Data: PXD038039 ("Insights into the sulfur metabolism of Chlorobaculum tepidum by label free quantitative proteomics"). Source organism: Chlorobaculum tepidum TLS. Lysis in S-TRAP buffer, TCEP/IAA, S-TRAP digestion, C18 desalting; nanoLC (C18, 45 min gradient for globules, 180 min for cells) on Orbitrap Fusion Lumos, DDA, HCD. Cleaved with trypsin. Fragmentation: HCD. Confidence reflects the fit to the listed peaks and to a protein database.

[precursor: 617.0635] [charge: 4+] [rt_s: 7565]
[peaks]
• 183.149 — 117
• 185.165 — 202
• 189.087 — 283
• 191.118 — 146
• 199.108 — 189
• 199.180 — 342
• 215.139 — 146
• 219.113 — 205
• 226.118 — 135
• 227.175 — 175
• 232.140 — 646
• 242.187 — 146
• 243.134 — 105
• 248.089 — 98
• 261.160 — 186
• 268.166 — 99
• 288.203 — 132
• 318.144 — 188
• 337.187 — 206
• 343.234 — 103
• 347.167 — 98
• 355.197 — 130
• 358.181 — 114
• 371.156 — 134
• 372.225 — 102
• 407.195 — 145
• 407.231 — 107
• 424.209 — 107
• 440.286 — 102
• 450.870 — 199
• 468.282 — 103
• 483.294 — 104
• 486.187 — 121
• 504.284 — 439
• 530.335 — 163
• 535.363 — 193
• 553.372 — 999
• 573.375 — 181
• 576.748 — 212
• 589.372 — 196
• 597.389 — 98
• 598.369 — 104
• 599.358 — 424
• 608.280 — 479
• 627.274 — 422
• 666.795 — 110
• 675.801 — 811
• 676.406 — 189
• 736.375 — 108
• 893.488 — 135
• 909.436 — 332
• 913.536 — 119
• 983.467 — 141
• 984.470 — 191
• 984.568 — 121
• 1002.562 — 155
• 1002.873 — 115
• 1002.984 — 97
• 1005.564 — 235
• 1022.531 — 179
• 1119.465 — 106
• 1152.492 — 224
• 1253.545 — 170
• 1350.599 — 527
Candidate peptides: {"TSFALKPGISLPTGDDEKGFGN[+0.9840]GR": 0.90}
Monoisotopic mass: 2464.2234 Da
Precursor error: +0.6 ppm
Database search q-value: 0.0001
Source protein: Transporter (CT1745, Q8KBP0)
Stretches of unproven order: T1-S2, F3-A4, L5-K6, P7-S10, G14-E17, G19-G21, G23-R24
Ions assigned: 189.087 -> b2; 191.118 -> internal-FA-CO; 199.108 -> internal-PT; 219.113 -> internal-FA; 232.140 -> y2; 242.187 -> internal-LK; 268.166 -> internal-PGI; 318.144 -> b3-H2O; 347.167 -> y3; 355.197 -> internal-PGIS; 371.156 -> internal-PTGD; 407.195 -> b4; 424.209 -> y8-H2O++; 450.870 -> y13+++; 468.282 -> internal-PGISL; 486.187 -> internal-PTGDD; 576.748 -> y11++; 608.280 -> y6; 627.274 -> y12++; 666.795 -> y13-H2O++; 675.801 -> y13++; 736.375 -> y7; 909.436 -> y18++; 1002.562 -> b10; 1022.531 -> b20-H2O++; 1152.492 -> y11; 1253.545 -> y12; 1350.599 -> y13